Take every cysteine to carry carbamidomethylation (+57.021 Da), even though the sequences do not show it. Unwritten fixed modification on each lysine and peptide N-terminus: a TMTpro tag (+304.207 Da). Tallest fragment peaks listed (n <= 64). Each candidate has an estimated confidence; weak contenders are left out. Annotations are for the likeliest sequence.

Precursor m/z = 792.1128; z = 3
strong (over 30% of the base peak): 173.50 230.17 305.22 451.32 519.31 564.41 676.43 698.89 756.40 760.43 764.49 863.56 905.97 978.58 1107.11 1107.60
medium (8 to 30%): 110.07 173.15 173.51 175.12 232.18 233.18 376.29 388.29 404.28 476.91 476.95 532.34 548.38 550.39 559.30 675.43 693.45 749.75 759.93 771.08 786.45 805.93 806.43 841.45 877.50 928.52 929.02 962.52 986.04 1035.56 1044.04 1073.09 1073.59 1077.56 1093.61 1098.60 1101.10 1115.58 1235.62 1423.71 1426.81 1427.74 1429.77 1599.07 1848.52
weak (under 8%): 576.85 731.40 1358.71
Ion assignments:
intact tag: 305.22
a1: 376.29
b1: 404.28
y1: 451.32
b2: 519.31
y2: 564.41
b5^2+: 576.85
y3-H2O: 675.43
y3: 693.45
b7^2+: 698.89
b8^2+: 756.40
y4: 764.49
precursor-NH3^3+: 786.45
b9^2+: 805.93
b9^2+ isotope: 806.43
b10^2+: 841.45
y5: 863.56
b11^2+: 905.97
y11^2+: 928.52
y11^2+ isotope: 929.02
b12^2+: 962.52
y6: 978.58
y12^2+: 986.04
y7: 1093.61
Ranked matches:
  VDSNKEDDVAELK	99%
Mods: only the fixed ones
Molecular formula: C84[13C]21H175N19[15N]6O35
Precursor error: -1.8 ppm
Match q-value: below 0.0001
Order taken from the database: S3-K5

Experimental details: The origin of the sample is Mus musculus. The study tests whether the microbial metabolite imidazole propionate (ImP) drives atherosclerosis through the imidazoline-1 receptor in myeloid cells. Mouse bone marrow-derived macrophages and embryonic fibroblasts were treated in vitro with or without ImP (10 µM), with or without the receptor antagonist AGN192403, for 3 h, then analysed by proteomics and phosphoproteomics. The proteins were cleaved with trypsin. Spectra from Orbitrap Fusion, fragmentation method HCD.